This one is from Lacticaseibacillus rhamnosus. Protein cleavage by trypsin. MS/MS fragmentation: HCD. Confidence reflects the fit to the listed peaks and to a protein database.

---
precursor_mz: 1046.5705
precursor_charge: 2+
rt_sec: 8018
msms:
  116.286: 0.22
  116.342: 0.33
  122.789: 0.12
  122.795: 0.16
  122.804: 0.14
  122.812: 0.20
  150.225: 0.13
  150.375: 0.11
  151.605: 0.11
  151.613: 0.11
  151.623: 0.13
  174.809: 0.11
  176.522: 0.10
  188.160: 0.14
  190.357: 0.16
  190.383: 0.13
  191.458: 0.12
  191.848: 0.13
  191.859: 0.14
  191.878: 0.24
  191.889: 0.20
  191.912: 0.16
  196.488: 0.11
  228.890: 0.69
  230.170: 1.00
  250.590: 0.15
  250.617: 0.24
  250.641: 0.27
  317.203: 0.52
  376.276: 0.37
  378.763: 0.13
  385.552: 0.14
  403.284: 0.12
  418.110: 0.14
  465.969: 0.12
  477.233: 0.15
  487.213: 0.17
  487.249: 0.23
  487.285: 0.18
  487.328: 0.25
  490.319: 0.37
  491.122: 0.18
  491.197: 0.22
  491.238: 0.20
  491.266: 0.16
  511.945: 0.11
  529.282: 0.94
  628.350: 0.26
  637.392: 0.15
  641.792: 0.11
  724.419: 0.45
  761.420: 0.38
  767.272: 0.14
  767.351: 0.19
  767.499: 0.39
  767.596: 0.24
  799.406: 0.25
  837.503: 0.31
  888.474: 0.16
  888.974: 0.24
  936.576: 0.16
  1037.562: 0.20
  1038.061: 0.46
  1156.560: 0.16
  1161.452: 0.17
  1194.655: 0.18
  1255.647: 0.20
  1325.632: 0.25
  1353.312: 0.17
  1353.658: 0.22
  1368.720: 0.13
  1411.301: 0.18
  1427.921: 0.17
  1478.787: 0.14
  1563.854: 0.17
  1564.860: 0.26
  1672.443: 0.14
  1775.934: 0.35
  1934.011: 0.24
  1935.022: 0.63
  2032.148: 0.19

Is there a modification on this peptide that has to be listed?
Yes, it bears a TMT 6/10/11-plex tag on the N-terminus and a TMT 6/10/11-plex tag on K15.

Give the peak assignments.
y1 +K(tmt) (376.276), y2 +N (490.319), y3 +F (637.392), y4 +S (724.419), y5 +L (837.503), y6 +V (936.576), y8 +EE (1194.655), y12 (1563.854), y14 +PD (1775.934), y14(2+) (888.474), b1 +(tmt)-S (317.203), b3 +PD (529.282), b4 +V (628.350), b9 (1156.560), b10 +V (1255.647), b11 +L (1368.720), precursor-18(2+) (1037.562), precursor-17(2+) (1038.061), cleaved tag (230.170), y14(2+) isotope (888.974), y12 isotope (1564.860)

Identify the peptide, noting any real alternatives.
  (tmt)-SPDVGNVEEVLSFNK(tmt) (99%)

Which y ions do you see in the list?
y1, y2, y3, y4, y5, y6, y8, y12 and y14.

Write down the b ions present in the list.
b1, b3, b4, b9, b10 and b11.

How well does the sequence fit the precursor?
Expected m/z 1046.5700; deviation +0.5 ppm.

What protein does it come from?
Beta sliding clamp (BWR10_00010, A0AAX0K6I9), residues 306 to 320 (other genes whose proteins hold it: 2).